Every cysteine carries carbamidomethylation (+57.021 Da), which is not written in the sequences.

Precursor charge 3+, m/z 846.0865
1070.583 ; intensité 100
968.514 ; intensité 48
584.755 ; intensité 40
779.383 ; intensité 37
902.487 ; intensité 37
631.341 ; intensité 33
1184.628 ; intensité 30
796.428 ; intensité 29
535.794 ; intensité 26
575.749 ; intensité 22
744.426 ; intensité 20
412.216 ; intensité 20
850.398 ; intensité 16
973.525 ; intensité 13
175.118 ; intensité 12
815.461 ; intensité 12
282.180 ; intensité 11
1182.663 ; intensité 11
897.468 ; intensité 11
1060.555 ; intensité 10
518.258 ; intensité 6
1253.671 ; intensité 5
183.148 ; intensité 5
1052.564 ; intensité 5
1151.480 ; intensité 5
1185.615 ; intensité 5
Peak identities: {"175.12": "y1", "518.26": "y4", "535.79": "y10 2+", "575.75": "b12-H2O 2+", "584.76": "b12 2+", "631.34": "y5", "744.43": "y6", "815.46": "y7", "850.40": "b9-NH3", "902.49": "y8", "973.53": "y9", "1052.56": "y10-H2O", "1070.58": "y10", "1151.48": "b12-NH3", "1184.63": "y11"}
Peptide call: QMGATHAAVADDLANPASAILDIDR
Est. probability: 0.90
Modifications: none | Molecular formula: C106H174N32O38S | Theoretical neutral mass: 2535.2388 Da | Precursor error: -0.4 ppm | Intensity explained: 66% | Bond coverage: 10 of 24 | Protein match: Aspartate-semialdehyde dehydrogenase (asd, Q88LE4) | Taxon: Pseudomonas putida | Observed mass: 2535.238 Da

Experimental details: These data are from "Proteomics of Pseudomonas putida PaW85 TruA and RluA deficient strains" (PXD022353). Sample species: Pseudomonas putida KT2440. Proteins were digested with trypsin. The experiment used LTQ Orbitrap XL as its mass spectrometer.